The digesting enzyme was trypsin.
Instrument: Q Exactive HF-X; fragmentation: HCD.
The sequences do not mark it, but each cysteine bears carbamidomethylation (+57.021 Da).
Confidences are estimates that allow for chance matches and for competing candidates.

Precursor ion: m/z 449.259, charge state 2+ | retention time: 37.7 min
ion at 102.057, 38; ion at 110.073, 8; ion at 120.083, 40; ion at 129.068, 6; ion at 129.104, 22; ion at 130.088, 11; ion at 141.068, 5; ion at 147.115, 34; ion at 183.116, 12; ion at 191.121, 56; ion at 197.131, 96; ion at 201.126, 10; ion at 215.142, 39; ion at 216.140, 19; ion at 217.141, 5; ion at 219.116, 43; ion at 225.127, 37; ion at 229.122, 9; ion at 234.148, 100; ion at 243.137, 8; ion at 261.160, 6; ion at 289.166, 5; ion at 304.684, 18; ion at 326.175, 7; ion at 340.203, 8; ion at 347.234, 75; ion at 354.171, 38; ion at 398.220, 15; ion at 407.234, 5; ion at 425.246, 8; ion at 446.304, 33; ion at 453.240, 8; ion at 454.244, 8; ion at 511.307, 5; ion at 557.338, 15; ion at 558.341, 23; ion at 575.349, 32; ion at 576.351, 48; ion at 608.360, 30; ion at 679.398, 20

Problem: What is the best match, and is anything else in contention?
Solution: AFAPLHNK
Confidence: confident, 99%

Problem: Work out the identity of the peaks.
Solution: 147.115 is y(1)+; 261.160 is y(2)+; 398.220 is y(3)+; 511.307 is y(4)+; 608.360 is y(5)+; 304.684 is y(5)++; 679.398 is y(6)+; 340.203 is y(6)++; 219.116 is b(2)+; 129.104 is y(1)-H2O+; 130.088 is y(1)-NH3+; 191.121 is a(2)+; 110.073 is H immonium; 120.083 is F immonium